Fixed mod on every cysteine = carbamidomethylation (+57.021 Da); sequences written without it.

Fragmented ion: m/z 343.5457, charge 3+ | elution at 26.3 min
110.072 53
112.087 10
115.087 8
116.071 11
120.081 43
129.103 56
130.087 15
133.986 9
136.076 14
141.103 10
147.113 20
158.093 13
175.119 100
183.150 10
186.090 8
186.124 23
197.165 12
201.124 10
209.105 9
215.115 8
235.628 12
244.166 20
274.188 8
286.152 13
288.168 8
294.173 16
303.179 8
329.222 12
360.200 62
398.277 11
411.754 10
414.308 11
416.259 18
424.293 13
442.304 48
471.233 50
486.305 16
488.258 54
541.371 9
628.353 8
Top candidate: KTVLVQGQR, 0.99
Chemical formula: C44H81N15O13; Monoisotopic mass: 1027.6138 Da; Mass error: +1.4 ppm; Share of listed intensity explained: 50%; Cleavages seen: 6 of 8; Protein's organism: Bombyx mori
Fragment matches:
y1 175.119
y2 303.179
y3 360.200
y4 488.258
b3 329.222
b4 442.304
b5 541.371
y1-NH3 158.093
y2-NH3 286.152
y4-NH3 471.233
b4-H2O 424.293
a4 414.308
QG internal 186.090
TV internal 201.124
immonium R-NH3 112.087

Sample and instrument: Organism of origin: Bombyx mori. The sample: material: whole animal; time: pupa, day 3 post-pupation; stage: pupa. The digestion used trypsin. Recorded with HCD fragmentation (instrument: Orbitrap Exploris 480).